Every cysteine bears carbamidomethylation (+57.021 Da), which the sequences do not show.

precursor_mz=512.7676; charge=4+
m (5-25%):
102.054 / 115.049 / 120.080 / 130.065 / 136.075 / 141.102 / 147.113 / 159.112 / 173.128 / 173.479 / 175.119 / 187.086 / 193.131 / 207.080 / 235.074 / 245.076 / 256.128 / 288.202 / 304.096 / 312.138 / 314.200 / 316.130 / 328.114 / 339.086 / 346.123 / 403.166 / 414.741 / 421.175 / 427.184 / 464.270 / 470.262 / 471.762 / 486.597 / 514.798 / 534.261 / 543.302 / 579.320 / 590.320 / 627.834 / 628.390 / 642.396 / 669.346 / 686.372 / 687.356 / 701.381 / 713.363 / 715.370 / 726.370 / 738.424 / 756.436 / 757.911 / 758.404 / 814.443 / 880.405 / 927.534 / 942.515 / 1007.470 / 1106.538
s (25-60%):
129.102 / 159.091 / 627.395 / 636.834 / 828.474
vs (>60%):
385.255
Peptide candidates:
1. M[+15.9949]SSVLK[+114.0429]DETVWEKPLR | 0.80
2. M[+15.9949]SSVLKDETVWEK[+114.0429]PLR | 0.15
Measured neutral mass: 2047.041 Da
Fragment matches, taking the likeliest candidate: E immonium at 102.054, W immonium at 159.091, y1 at 175.119, y3(2+) at 193.131, a2 at 207.080, b2 at 235.074, DE internal at 245.076, y2 at 288.202, b3-18 at 304.096, WE internal at 316.130, DET-18 internal at 328.114, DET internal at 346.123, y3 at 385.255, b4-18 at 403.166, y6(2+) at 414.741, b4 at 421.175, y7(2+) at 464.270, b5-64 at 470.262, y8(2+) at 514.798, b5 at 534.261, y12(3+) at 543.302, y9(2+) at 579.320, y10-18(2+) at 627.834, y10(2+) at 636.834, y5 at 642.396, y11(2+) at 757.911, y12(2+) at 814.443, y6 at 828.474, y7 at 927.534

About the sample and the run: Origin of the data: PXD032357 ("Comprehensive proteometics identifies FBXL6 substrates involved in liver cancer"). The sample comes from Mus musculus. The study asks how FBXL6 overexpression in hepatocytes drives hepatocellular carcinoma by profiling ubiquitinated proteins. Liver tissues were compared: normal liver, tumour-adjacent tissue and HCC tumours from Fbxl6 LSL;Alb-Cre and Alb-Cre mice, with two replicates per tissue group. Sample details: material: liver tissue; health: hepatocellular carcinoma. Protease for the digest: trypsin. The mass spectrometer used was Orbitrap Fusion, with HCD as the fragmentation method.